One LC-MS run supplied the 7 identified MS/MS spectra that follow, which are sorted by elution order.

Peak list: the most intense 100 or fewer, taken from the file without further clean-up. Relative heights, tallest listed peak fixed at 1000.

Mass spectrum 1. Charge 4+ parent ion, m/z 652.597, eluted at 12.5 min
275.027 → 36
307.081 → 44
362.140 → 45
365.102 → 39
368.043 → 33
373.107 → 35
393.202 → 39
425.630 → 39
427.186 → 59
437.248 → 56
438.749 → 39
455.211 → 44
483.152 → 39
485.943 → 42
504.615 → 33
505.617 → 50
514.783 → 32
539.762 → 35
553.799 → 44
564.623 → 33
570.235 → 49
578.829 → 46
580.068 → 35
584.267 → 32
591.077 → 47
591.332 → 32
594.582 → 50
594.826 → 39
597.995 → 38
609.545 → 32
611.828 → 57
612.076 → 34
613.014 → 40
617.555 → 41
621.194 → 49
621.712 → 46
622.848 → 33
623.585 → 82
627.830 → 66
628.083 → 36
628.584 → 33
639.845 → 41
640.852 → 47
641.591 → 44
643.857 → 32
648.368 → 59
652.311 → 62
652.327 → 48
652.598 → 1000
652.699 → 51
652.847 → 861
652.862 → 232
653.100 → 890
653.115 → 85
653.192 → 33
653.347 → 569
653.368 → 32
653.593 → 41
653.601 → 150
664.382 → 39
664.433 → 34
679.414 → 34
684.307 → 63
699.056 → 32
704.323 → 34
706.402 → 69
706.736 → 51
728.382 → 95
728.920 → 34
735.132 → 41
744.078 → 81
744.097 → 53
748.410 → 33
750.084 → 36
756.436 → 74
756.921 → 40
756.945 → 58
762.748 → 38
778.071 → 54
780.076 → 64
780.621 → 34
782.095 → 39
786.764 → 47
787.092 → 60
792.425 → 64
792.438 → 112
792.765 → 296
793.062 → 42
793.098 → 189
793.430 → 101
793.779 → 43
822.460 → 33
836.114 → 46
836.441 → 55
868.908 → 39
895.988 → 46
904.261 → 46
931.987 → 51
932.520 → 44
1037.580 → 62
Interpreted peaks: precursor++++ (652.598); precursor++++ 13C2 (653.100); precursor++++ 13C (652.847); precursor++++ 13C3 (653.347); y14++ (756.436); y19+++ (706.402); y21+++ (792.425); y8++ (437.248); y22+++ 13C (836.441); y19+++ 13C (706.736); y22+++ (836.114); b3 (362.140); b9-H2O++ (539.762); y14+++ (504.615); y11++ (622.848)
Proposed sequence: TMEEKKAFMGPLKKDRIAKEEGA
Probability correct: 0.90
Alternative assignments: none found

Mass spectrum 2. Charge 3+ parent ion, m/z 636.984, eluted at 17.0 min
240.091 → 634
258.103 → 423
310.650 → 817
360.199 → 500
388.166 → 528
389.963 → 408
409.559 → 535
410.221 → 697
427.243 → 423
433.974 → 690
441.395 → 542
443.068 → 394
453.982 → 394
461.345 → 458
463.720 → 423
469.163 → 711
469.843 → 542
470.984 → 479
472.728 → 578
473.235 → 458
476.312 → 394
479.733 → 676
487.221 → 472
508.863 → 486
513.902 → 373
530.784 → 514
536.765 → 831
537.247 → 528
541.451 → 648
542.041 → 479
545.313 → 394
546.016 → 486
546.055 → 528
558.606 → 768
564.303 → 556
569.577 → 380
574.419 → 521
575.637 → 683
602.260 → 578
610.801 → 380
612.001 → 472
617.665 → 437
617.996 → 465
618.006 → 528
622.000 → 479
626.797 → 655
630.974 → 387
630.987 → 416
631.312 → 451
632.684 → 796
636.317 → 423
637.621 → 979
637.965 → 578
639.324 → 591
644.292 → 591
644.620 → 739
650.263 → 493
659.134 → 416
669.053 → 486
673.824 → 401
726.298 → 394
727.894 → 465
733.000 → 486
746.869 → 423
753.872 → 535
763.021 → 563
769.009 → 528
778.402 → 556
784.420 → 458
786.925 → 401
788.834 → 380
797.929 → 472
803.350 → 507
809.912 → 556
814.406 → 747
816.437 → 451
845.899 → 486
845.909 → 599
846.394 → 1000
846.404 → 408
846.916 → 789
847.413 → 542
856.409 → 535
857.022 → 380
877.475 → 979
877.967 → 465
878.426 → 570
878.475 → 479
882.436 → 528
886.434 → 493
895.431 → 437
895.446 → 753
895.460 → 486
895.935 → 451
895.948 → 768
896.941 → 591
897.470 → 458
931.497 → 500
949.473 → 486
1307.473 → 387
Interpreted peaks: b16++ 13C (895.948); b16++ (895.446); b8 (814.406); b15++ (845.909); b6 (644.292); b16-H2O++ (886.434); y8-NH3 (949.473); precursor-H2O+++ 13C (631.312); b9-NH3++ (463.720); b15++ 13C (846.404); b12++ (673.824); precursor-H2O+++ (630.974)
Proposed sequence: SNNAKEAVEQFQKTDVT
Probability correct: 0.85
Alternative assignments: another sequence or form - 0.15

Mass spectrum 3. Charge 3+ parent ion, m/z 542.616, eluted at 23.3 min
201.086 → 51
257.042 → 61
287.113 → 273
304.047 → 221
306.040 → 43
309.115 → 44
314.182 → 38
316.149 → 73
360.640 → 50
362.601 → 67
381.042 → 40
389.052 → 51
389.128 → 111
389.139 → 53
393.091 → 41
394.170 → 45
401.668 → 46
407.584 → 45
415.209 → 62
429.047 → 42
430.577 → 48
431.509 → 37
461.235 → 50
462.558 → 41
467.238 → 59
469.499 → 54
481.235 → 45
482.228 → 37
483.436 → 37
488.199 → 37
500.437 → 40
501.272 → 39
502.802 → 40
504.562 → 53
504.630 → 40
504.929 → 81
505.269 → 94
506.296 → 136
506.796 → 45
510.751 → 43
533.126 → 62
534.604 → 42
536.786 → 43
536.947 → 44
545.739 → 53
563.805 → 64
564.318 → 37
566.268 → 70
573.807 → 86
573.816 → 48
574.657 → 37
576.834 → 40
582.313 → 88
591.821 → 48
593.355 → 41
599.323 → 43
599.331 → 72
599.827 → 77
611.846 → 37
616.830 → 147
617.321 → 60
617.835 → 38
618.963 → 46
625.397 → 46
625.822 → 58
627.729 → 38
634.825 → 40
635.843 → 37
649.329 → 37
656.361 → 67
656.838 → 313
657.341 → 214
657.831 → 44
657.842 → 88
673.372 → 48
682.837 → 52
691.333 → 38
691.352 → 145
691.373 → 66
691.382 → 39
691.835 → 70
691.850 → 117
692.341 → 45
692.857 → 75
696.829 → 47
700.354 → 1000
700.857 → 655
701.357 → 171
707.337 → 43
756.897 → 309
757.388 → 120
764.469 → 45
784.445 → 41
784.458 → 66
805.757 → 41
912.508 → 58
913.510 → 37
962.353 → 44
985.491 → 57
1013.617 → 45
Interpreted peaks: y12++ (700.354); y12++ 13C (700.857); y11++ (656.838); y13++ (756.897); y2 (287.113); y11++ 13C (657.341); y12++ 13C2 (701.357); y12-H2O++ (691.352); y8++ (506.296); int SDAD (389.128); y11++ 13C2 (657.842); y13+++ (504.929); int LSD (316.149); y12-NH3++ (691.835); y5 (656.361); y9++ (563.805); y3 (415.209); y12+++ (467.238); y7 (912.508); y8++ 13C (506.796); y12-NH3++ 13C (692.341); precursor-NH3+++ (536.947); y10++ (599.323); y6 (784.445); b5-H2O (482.228); y7 13C (913.510)
Proposed sequence: (ac)-ALSDADVQKQIKHM
Probability correct: 0.99
Alternative assignments: none found

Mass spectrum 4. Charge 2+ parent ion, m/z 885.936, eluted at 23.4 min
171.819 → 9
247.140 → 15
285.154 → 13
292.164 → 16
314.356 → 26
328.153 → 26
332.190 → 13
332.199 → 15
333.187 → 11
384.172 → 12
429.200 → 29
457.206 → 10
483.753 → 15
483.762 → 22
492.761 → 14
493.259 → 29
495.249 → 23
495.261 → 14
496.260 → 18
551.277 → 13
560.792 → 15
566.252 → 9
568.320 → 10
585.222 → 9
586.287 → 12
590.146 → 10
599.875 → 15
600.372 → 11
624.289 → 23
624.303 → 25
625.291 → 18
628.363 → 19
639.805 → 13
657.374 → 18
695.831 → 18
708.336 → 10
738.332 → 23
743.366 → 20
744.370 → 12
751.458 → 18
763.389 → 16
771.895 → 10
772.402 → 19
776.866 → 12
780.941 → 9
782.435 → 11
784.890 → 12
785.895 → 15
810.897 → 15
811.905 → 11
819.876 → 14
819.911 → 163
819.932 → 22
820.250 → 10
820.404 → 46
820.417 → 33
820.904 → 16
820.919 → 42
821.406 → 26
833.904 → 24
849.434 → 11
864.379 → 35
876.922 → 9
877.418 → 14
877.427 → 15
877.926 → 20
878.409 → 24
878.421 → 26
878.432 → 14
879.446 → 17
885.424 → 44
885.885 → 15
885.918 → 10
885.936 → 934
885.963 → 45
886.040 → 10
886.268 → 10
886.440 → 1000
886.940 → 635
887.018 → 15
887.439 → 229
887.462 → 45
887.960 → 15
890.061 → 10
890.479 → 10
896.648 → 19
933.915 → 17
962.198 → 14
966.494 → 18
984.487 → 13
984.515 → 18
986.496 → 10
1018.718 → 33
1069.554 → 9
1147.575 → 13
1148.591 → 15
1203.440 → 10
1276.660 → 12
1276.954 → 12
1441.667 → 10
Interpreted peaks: precursor++ (885.936); b14++ (819.911); b4 (429.200); precursor-NH3++ 13C2 (878.421); b3 (328.153); y5 (624.303); b7 (743.366); precursor-NH3++ 13C (877.926); y13++ 13C (772.402); b9-H2O (966.494); b9 (984.515); y13-NH3++ (763.389); precursor-NH3++ (877.427); b9-H2O++ (483.753); b14-H2O++ (810.897); y4 (495.261); b9++ (492.761); precursor-H2O++ 13C (877.418); precursor-NH3++ 13C2 (878.432); y3 (332.190); b10 (1147.575); b7 13C (744.370); y13++ (771.895); precursor-H2O++ (876.922)
Proposed sequence: (ac)-ADVTARSLQYEYKAN
Probability correct: 0.99
Alternative assignments: none found

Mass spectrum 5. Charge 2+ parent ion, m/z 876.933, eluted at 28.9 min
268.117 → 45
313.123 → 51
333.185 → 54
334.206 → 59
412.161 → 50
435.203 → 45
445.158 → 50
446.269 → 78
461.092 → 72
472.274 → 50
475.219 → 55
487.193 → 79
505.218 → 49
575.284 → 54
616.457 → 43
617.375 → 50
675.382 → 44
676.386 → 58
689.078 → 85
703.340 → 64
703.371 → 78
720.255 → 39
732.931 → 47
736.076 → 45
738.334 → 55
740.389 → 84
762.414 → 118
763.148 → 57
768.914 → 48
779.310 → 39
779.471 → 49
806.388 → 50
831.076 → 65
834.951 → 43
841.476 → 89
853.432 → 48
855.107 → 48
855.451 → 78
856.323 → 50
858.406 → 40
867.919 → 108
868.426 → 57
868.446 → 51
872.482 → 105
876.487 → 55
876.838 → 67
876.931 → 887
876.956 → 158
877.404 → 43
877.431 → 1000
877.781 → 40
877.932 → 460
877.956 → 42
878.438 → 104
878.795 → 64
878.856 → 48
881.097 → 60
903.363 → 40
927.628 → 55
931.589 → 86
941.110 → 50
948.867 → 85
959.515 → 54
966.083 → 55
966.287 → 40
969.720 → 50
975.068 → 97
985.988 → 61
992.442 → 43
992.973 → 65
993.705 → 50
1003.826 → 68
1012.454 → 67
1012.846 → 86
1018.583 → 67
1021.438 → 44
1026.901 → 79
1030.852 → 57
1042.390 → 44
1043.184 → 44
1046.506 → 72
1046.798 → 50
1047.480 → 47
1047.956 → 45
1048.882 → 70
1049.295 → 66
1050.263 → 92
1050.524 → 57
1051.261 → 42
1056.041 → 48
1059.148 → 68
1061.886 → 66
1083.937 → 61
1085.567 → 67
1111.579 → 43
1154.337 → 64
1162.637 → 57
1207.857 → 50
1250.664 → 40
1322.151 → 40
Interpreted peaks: precursor++ 13C (877.431); precursor++ (876.931); precursor++ 13C2 (877.932); y6 (762.414); precursor-H2O++ (867.919); precursor++ 13C3 (878.438); y14++ (740.389); b5-H2O (487.193); y3 (446.269); y13-NH3++ (703.340); precursor-H2O++ 13C (868.426); y2 (333.185); y8-NH3 (959.515); b3-H2O (313.123); y5 (675.382)
Proposed sequence: WSGSSSGQTLSTQLWK
Probability correct: 0.90
Alternative assignments: none found

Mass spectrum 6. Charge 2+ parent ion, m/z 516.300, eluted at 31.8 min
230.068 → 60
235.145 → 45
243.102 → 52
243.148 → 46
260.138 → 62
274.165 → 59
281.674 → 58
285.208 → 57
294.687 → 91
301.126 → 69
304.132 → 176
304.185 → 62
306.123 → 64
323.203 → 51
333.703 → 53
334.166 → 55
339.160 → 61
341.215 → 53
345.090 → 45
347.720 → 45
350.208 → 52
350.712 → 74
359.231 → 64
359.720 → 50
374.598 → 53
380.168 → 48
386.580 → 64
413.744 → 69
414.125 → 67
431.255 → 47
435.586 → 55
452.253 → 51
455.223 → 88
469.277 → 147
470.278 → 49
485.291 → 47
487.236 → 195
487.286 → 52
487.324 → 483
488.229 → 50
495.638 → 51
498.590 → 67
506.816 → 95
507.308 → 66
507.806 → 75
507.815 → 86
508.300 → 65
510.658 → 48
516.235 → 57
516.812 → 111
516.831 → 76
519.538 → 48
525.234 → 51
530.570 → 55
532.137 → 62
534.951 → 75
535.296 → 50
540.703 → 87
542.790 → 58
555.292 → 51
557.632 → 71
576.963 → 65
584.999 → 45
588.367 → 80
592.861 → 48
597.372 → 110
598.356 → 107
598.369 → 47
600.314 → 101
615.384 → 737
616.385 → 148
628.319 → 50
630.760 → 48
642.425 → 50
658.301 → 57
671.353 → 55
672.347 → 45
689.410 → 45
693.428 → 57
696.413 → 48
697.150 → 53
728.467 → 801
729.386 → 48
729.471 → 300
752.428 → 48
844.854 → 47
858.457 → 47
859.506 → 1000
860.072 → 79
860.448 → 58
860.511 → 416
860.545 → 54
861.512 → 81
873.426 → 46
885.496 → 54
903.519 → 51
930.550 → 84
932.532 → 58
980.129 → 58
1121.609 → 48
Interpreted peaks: y7 (859.506); y6 (728.467); y5 (615.384); y4 (487.324); y7 13C (860.511); y6 13C (729.471); int MLQN (487.236); b3 (304.132); y5 13C (616.385); int LQNL (469.277); y5-NH3 (598.356); y8 (930.550); y7 13C2 (861.512); b8 (885.496); int LQNL 13C (470.278)
Proposed sequence: TAMLQNLLK
Probability correct: 0.99
Alternative assignments: none found

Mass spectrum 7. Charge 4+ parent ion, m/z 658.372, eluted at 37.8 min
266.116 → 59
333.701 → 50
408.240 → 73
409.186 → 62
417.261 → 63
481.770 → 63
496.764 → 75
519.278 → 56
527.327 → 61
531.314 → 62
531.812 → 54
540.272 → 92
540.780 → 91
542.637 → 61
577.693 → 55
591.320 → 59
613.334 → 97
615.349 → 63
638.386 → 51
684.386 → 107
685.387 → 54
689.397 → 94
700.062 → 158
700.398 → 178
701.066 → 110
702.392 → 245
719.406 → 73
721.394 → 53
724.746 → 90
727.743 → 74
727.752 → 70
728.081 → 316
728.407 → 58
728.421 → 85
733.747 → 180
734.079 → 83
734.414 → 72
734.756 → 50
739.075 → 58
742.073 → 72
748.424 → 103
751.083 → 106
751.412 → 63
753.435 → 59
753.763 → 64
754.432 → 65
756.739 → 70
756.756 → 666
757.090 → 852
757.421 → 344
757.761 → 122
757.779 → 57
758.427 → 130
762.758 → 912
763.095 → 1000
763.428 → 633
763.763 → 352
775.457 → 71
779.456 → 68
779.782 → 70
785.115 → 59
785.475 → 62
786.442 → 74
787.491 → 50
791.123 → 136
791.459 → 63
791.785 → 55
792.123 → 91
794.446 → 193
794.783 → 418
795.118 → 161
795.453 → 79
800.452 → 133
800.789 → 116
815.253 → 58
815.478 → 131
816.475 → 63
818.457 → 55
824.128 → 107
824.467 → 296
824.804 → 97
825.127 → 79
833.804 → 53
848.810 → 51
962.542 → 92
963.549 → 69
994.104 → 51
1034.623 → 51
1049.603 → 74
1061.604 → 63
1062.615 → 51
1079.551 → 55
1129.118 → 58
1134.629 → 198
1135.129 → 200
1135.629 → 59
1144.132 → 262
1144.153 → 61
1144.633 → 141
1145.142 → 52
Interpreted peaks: b20+++ 13C (763.095); b20+++ (762.758); b20+++ 13C2 (763.428); b20+++ 13C3 (763.763); b22+++ 13C (824.467); b6 (702.392); b20-H2O++ 13C (1135.129); b20-H2O++ (1134.629); b19+++ (733.747); b18+++ 13C (700.398); b18+++ (700.062); b21+++ (800.452); b7 (815.478); b21+++ 13C (800.789); b6-H2O (684.386); b22+++ (824.128); b22+++ 13C2 (824.804); b8 (962.542); b19+++ 13C (734.079); b18++ (1049.603); b7++ (408.240); b19+++ 13C2 (734.414); b8 13C (963.549); b3 (417.261); b8++ (481.770); b7 13C (816.475); b9 (1061.604); b5 (615.349); b9++ (531.314); b20-H2O++ 13C2 (1135.629); b9++ 13C (531.812); b6-H2O 13C (685.387); y14++ (721.394); b9 13C (1062.615)
Proposed sequence: RFIPTSIFVKPQGRLLEDTSIAAA
Probability correct: 0.99
Alternative assignments: none found

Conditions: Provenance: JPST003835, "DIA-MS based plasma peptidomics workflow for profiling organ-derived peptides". Sampled organism(s): Mus musculus. Experimental condition: material: kidney; extract: endogenous peptide extract. The analysis was done without digesting the sample with a protease. Analysis was carried out on timsTOF HT.